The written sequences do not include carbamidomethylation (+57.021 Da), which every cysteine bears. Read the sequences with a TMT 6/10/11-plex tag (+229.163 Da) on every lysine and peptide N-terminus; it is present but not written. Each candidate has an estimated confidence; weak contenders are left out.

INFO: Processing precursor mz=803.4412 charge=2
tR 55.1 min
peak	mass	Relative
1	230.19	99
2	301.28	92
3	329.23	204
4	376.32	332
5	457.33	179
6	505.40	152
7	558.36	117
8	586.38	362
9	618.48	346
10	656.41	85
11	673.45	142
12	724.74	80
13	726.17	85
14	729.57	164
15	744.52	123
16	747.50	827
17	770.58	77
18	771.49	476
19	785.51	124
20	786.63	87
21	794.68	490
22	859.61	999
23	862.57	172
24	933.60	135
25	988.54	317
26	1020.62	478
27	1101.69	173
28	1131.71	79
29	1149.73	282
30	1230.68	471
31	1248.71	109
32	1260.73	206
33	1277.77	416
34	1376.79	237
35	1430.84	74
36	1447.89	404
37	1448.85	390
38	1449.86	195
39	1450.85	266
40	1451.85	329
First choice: VQESADELQ(deam)K
Est. probability: 99%
Lower-ranked matches: none
Modified residues: deamidation on Q9 | Molecular formula: C63[13C]8H118N14[15N]2O25 | Intensity explained: 71% | Protein match: ADP-ribosylation factor 5 (ARF5, P84085) | Protein positions: 100-109 | Order taken from the database: none
Fragment assignments: 301.28 = a1, 329.23 = b1, 376.32 = y1, 457.33 = b2, 505.40 = y2, 558.36 = a3, 586.38 = b3, 618.48 = y3, 656.41 = b4-NH3, 673.45 = b4, 729.57 = y4-H2O, 744.52 = b5, 747.50 = y4, 794.68 = parent-H2O++, 859.61 = b6, 862.57 = y5, 933.60 = y6, 988.54 = b7, 1020.62 = y7, 1101.69 = b8, 1131.71 = y8-H2O, 1149.73 = y8, 1230.68 = b9, 1260.73 = y9-NH3, 1277.77 = y9

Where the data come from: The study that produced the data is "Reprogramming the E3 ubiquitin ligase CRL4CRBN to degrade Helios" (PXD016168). The analysed material came from Homo sapiens. Sample details: run type: fraction series; strain: Jurkat; material: cells; health: T-cell acute lymphoblastic leukemia cell line; time: 4 hours; tmt channels: vehicle (DMSO) x3, ALV1 1 µM, ALV2 1 µM; fraction: 18. Proteins were proteolysed with trypsin. Instrument used: Orbitrap Fusion Lumos. Fragmentation used: CID. The fragment scans are low resolution (about ±0.5 m/z).